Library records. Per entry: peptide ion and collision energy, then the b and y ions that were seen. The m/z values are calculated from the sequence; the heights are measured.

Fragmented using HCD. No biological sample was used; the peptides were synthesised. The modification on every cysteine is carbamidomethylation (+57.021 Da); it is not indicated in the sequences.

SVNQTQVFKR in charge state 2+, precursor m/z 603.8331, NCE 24
- 175.12,11 <y1>
- 187.11,15 <b2>
- 301.15,6 <b3>
- 303.21,5 <y2>
- 429.21,5 <b4>
- 450.28,12 <y3>
- 453.76,6 <y7++>
- 510.78,100 <y8++>
- 530.26,2 <b5>
- 549.35,7 <y4>
- 560.32,6 <y9++>
- 677.41,12 <y5>
- 757.38,4 <b7>
- 778.46,29 <y6>
- 904.45,2 <b8>
- 906.52,16 <y7>
- 1020.56,30 <y8>
- 1032.55,2 <b9>

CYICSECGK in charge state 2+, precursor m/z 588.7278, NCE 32
- 147.11,11 <y1>
- 204.13,16 <y2>
- 324.10,57 <b2>
- 364.16,44 <y3>
- 437.19,13 <b3>
- 493.21,5 <y4>
- 740.27,100 <y6>
- 853.35,86 <y7>

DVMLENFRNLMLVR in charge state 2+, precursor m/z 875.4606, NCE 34
- 175.12,71 <y1>
- 215.10,24 <b2>
- 274.19,7 <y2>
- 346.14,24 <b3>
- 387.27,4 <y3>
- 459.23,8 <b4>
- 518.31,4 <y4>
- 560.27,6 <b9++>
- 581.83,29 <y9++>
- 616.81,5 <b10++>
- 631.40,4 <y5>
- 646.35,4 <y10++>
- 682.33,5 <b11++>
- 745.44,9 <y6>
- 768.41,5 <y12++>
- 817.95,100 <y13++>
- 1005.48,5 <b8>
- 1119.53,5 <b9>
- 1232.61,5 <b10>
- 1363.65,3 <b11>

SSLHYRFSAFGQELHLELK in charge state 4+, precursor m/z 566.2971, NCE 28
- 147.11,33 <y1>
- 175.07,17 <b2>
- 260.20,67 <y2>
- 320.19,17 <y5++>
- 376.74,25 <y6++>
- 425.21,17 <b4>
- 489.74,8 <b8++>
- 502.32,17 <y4>
- 525.26,8 <b9++>
- 533.80,8 <y9++>
- 587.62,25 <b15+++>
- 598.80,17 <b10++>
- 607.33,8 <y10++>
- 613.32,75 <y15+++>
- 625.32,17 <b16+++>
- 627.31,17 <b11++>
- 639.38,33 <y5>
- 659.01,83 <y16+++>
- 668.33,100 <b17+++>
- 691.34,25 <b12++>
- 696.71,33 <y17+++>
- 706.03,17 <b18+++>
- 725.72,17 <y18+++>
- 752.47,8 <y6>
- 755.86,50 <b13++>
- 812.40,17 <b14++>
- 919.48,17 <y15++>

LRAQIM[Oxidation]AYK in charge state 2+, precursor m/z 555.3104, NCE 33
- 147.11,100 <y1>
- 235.15,3 <b4++>
- 270.19,10 <b2>
- 291.69,10 <b5++>
- 310.18,81 <y2>
- 321.17,3 <y5++>
- 341.23,4 <b3>
- 365.21,54 <b6++>
- 381.21,29 <y3>
- 400.73,17 <b7++>
- 469.29,31 <b4>
- 482.26,3 <b8++>
- 498.77,2 <y8++>
- 528.25,10 <y4>
- 582.37,63 <b5>
- 641.33,7 <y5>
- 729.41,44 <b6>
- 769.39,4 <y6>
- 800.44,96 <b7>
- 840.43,14 <y7>
- 963.51,39 <b8>

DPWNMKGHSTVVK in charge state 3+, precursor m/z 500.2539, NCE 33
- 147.11,77 <y1>
- 173.13,5 <y3++>
- 213.09,30 <b2>
- 246.18,32 <y2>
- 335.70,11 <y6++>
- 345.25,4 <y3>
- 364.21,11 <y7++>
- 399.17,14 <b3>
- 428.26,16 <y8++>
- 446.30,8 <y4>
- 493.78,23 <y9++>
- 513.21,8 <b4>
- 533.33,30 <y5>
- 550.80,81 <y10++>
- 577.76,4 <b10++>
- 643.84,100 <y11++>
- 670.39,15 <y6>
- 676.82,4 <b12++>
- 692.36,21 <y12++>
- 727.41,51 <y7>
- 986.55,10 <y9>
- 1100.59,7 <y10>

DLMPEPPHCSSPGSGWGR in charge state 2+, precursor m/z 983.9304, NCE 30
- 175.12,1 <y1>
- 229.12,17 <b2>
- 360.16,4 <b3>
- 457.21,1 <b4>
- 594.25,15 <y11++>
- 642.78,8 <y12++>
- 691.31,100 <y13++>
- 716.35,10 <y7>
- 803.38,4 <y8>
- 804.35,12 <y15++>
- 869.87,4 <y16++>
- 890.41,8 <y9>
- 1050.44,11 <y10>
- 1187.50,4 <y11>
- 1284.55,9 <y12>
- 1381.61,18 <y13>
- 1510.65,2 <y14>
- 1607.70,5 <y15>

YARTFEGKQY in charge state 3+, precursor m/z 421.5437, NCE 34
- 182.08,100 <y1>
- 235.11,12 <b2>
- 310.14,62 <y2>
- 391.21,38 <b3>
- 438.23,12 <y3>
- 492.26,50 <b4>
- 495.26,50 <y4>
- 514.76,25 <y8++>
- 541.27,38 <b9++>
- 550.28,75 <y9++>
- 624.30,12 <y5>
- 639.32,50 <b5>
- 768.37,12 <b6>
- 825.39,25 <b7>
- 953.48,12 <b8>

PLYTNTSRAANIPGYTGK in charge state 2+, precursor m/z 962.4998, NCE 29
- 147.11,4 <y1>
- 204.13,12 <y2>
- 211.14,8 <b2>
- 305.18,25 <y3>
- 374.21,4 <b3>
- 468.25,4 <y4>
- 525.27,4 <y5>
- 595.30,8 <b11++>
- 622.32,100 <y6>
- 651.84,4 <b12++>
- 735.40,4 <y7>
- 849.45,4 <y8>
- 857.43,12 <y16++>
- 1075.55,8 <b10>
- 1189.60,12 <b11>
- 1302.68,62 <b12>
- 1456.75,4 <b14>
- 1550.79,4 <y15>
- 1619.82,8 <b15>